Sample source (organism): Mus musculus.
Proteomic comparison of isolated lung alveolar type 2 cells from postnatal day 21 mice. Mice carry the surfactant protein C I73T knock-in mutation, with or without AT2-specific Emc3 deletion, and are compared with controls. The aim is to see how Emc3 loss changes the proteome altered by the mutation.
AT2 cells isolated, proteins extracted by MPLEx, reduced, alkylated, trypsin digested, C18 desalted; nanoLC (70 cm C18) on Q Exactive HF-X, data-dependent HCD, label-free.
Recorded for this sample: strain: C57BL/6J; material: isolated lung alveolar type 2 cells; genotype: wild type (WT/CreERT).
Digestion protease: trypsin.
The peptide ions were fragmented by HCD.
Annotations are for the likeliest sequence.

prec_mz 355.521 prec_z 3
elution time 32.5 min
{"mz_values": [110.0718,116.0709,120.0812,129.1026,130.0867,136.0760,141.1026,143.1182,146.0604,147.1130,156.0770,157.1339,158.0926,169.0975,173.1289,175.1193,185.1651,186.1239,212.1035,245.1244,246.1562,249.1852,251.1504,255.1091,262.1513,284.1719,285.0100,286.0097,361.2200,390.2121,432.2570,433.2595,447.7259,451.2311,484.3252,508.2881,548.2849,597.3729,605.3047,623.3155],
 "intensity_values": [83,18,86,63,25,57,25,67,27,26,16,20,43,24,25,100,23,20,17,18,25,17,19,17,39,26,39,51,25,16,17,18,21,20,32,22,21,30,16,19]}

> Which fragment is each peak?
175.1193 -> y1 +R | 262.1513 -> y2 +S | 361.2200 -> y3 +V | 508.2881 -> y4 +F | 623.3155 -> y5 +D | 390.2121 -> y6^2+ +R | 447.7259 -> y7^2+ +D | 158.0926 -> y1-17 | 245.1244 -> y2-17 | 605.3047 -> y5-18 | 143.1182 -> a2 | 120.0812 -> imm(F)

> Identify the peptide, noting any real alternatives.
GLDRDFVSR
Certainty: very strong

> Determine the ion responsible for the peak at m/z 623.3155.
What appears at m/z 623.3155 is y5, namely the last 5 residues (DFVSR), charge 1+.

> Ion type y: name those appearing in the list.
y1, y2, y3, y4, y5, y6 and y7.